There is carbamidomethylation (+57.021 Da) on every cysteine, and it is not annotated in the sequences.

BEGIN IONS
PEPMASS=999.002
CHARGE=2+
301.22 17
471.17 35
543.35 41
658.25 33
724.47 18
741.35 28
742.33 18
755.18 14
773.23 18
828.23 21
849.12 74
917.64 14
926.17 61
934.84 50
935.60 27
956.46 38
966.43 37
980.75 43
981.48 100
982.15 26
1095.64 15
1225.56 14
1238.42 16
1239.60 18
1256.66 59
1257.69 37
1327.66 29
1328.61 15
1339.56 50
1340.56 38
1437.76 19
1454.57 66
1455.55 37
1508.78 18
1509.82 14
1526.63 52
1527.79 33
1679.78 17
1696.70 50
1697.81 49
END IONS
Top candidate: KLNDAQAPKEEDN[Deamidated]NKPGK
ID confidence: firm
Bond coverage: 10 of 17; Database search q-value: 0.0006; Protein match: Immunoglobulin G-binding protein A (spa, P38507); Residues: 319-336; Observed mass: 1995.989 Da
Ion assignments: y3 (301.22) | b4 (471.17) | y5 (543.35) | y6 (658.25) | b7 (741.35) | b7 13C (742.33) | y7 (773.23) | y17^2 (934.84) | b9 (966.43) | b10 (1095.64) | y11-18 (1238.42) | y11 (1256.66) | y11 13C (1257.69) | y12 (1327.66) | y12 13C (1328.61) | b12 (1339.56) | b12 13C (1340.56) | b13 (1454.57) | y14 (1526.63) | y14 13C (1527.79) | b15-17 (1679.78) | b15 (1696.70) | b15 13C (1697.81)

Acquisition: The sample was sourced from Mus musculus. The sample: material: bone marrow-derived macrophages; extract: antibody immunoprecipitate, in-gel trypsin/LysC digest. Cleaved with trypsin. Instrument: Q Exactive. Low-resolution MS/MS; allow 0.5 m/z on fragment masses.